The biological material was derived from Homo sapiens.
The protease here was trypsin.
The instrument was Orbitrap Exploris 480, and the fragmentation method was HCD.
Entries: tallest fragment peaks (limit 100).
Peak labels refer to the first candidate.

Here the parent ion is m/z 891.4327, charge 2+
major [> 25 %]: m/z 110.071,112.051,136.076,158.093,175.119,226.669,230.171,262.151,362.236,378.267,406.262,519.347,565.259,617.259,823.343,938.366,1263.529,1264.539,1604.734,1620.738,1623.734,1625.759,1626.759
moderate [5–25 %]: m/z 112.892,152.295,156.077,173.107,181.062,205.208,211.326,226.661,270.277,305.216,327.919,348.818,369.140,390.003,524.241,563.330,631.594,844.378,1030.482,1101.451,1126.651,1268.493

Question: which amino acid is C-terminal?
The residue is arginine (R).

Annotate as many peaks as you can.
175.119 y1; 262.151 y2; 565.259 y5; 823.343 y7; 938.366 y8; 1263.529 y11; 406.262 b1; 519.347 b2; 158.093 y1-NH3; 378.267 a1; 305.216 cleaved tag; 1264.539 y11 M+1

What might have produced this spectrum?
1. (+304.21)-TLPVEDEESSESR (confidence 99%)

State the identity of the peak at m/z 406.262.
Ion b1 is the peak at m/z 406.262: the first residue (T), charge 1+.